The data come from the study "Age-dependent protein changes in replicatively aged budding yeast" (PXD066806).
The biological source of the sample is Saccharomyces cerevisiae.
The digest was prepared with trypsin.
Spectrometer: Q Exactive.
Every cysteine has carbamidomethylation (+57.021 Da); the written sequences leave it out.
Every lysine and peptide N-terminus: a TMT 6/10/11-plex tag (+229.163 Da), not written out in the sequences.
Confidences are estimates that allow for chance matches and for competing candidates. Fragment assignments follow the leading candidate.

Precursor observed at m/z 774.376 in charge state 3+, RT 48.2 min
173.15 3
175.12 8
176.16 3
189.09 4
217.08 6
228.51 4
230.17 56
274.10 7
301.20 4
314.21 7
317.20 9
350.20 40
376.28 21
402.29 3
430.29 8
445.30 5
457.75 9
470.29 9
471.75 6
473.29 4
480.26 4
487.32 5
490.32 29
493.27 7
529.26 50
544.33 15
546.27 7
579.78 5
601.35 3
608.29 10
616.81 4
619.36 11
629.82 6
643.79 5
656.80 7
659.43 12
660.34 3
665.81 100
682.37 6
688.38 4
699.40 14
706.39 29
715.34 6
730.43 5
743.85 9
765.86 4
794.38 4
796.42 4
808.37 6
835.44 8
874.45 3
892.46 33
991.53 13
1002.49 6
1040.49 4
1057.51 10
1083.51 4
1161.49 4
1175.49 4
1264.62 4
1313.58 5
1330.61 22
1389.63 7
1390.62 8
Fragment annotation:
189.09 → int(DT-CO)
217.08 → int(DT)
230.17 → intact tag
274.10 → int(DTG)
350.20 → b4++
376.28 → y1
470.29 → b2-NH3
471.75 → b6++
473.29 → y2-NH3
487.32 → b2
490.32 → y2
529.26 → b7++
579.78 → b8++
601.35 → y3-H2O
608.29 → b9++
619.36 → y3
656.80 → b10-H2O++
665.81 → b10++
682.37 → b4-NH3
688.38 → y4-H2O
699.40 → b4
706.39 → y4
715.34 → b11++
743.85 → b12++
796.42 → b5-NH3
808.37 → b13++
835.44 → y5
874.45 → y6-H2O
892.46 → y6
991.53 → y7
1040.49 → b7-NH3
1057.51 → b7
1264.62 → y10
1313.58 → b10-NH3
1330.61 → b10
Best match: TRPDNEDTGDVGESENK
Posterior probability: 0.99
Close rivals: n/a
Chemical formula: C88[13C]8H155N25[15N]2O39
Intensity explained: 76%
Backbone bonds with an ion: 13 of 16
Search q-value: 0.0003
Protein match: Nucleolar protein 4 (NOP4, P37838)
Taxon: Saccharomyces cerevisiae
Neutral mass: 2320.106 Da